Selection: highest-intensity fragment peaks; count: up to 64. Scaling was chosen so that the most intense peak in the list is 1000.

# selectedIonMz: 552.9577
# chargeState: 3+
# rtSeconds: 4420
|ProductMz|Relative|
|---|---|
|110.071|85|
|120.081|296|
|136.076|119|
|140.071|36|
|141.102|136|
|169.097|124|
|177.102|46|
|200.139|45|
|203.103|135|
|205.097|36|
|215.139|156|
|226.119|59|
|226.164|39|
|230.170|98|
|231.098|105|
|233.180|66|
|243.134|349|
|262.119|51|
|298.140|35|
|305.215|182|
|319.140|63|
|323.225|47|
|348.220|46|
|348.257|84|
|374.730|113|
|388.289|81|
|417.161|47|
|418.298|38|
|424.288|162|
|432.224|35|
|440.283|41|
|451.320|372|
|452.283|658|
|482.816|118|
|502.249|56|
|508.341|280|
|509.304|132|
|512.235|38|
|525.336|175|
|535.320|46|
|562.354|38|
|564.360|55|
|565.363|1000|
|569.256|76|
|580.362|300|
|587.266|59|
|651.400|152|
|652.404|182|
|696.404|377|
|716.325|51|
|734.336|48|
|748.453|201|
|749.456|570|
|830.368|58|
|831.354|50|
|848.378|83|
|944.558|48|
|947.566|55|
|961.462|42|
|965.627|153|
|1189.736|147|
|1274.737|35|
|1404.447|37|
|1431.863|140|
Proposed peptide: TEEGLGFNIMGGK[TMTpro]
Certainty: 0.99
Modifications: a TMTpro tag on K13
Calculated monoisotopic mass: 1655.8513 Da
Matched intensity: 39%
Bonds covered: 9 of 12
Observed mass: 1655.851 Da
Stretches of unproven order: T1-E2, E3-G4, L5-G6
Fragment matches: y3 at 565.363 | y4 at 696.404 | y1 at 451.320 | immonium F at 120.081 | y2 at 508.341 | whole tag at 305.215 | a2 at 203.103 | b2 at 231.098 | b8 at 848.378 | b6-H2O at 569.256 | int(GFN) at 319.140 | b6 at 587.266 | b8-H2O at 830.368 | b7-H2O at 716.325 | b8-NH3 at 831.354 | b7 at 734.336 | b4 at 417.161 | b9 at 961.462 | y1(2+) at 226.164 | b5-H2O at 512.235 | int(LGFN) at 432.224

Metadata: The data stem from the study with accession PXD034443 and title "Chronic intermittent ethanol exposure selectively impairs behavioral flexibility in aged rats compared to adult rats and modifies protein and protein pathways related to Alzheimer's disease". The material is from Rattus norvegicus. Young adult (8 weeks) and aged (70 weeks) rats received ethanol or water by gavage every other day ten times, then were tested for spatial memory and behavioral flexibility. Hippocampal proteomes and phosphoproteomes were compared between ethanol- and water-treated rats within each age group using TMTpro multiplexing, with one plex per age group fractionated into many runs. Conditions of this sample: material: hippocampus; time: aged (70 weeks old at start); tmt mix: ethanol gavage and water gavage rats; fraction: 22. Peptides were generated by digestion with trypsin. The experiment used Q Exactive HF as its mass spectrometer.